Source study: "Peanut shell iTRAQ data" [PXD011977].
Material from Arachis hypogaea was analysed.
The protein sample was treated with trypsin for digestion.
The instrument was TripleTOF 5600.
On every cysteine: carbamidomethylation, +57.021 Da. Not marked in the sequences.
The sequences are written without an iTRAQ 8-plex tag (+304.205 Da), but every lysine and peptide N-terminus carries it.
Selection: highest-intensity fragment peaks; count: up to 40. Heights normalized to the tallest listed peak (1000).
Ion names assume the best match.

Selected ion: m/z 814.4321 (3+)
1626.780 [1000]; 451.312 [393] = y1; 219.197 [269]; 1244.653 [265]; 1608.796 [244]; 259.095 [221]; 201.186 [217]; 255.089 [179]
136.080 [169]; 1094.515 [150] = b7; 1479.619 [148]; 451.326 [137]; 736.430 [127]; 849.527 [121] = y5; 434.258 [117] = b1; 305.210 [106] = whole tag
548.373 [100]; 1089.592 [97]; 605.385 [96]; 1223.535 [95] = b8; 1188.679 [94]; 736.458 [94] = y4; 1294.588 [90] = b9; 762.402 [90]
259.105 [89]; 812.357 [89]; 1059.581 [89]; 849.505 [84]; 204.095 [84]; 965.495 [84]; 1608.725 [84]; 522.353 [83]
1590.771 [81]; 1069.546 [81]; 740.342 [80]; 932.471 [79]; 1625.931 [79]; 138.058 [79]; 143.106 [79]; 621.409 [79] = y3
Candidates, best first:
  EETATEEEAQGIIDGLK (confidence 90%)
Calculated mass: 2440.2794 Da; Neutral mass: 2440.274 Da; Stretches of unproven order: E2-E7, Q10-I12, G15-L16